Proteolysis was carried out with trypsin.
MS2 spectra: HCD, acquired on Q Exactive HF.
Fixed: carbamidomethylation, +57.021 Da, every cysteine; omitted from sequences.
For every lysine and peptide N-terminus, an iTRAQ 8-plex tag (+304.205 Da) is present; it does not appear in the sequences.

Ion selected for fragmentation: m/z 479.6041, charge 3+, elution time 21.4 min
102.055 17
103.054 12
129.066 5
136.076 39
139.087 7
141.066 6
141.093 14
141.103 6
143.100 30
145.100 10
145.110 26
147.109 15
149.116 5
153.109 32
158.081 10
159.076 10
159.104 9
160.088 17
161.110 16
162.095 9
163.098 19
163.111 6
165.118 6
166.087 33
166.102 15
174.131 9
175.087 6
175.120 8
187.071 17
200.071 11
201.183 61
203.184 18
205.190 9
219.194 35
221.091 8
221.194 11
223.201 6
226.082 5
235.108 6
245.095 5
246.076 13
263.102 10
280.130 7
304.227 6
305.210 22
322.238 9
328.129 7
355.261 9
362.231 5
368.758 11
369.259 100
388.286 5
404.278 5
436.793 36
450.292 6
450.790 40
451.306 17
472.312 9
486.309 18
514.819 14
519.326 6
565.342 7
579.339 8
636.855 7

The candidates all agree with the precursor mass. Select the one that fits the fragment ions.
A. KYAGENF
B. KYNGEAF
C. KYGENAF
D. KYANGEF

A: KYAGENF.

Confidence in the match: 0.98
Matched peaks: immonium E 102.055, immonium Y 136.076, y1+ 166.087, y2-NH3+ 263.102, y2+ 280.130, whole tag 305.210, b1++ 369.259, b2++ 450.790, b3++ 486.309, b4++ 514.819, b5++ 579.339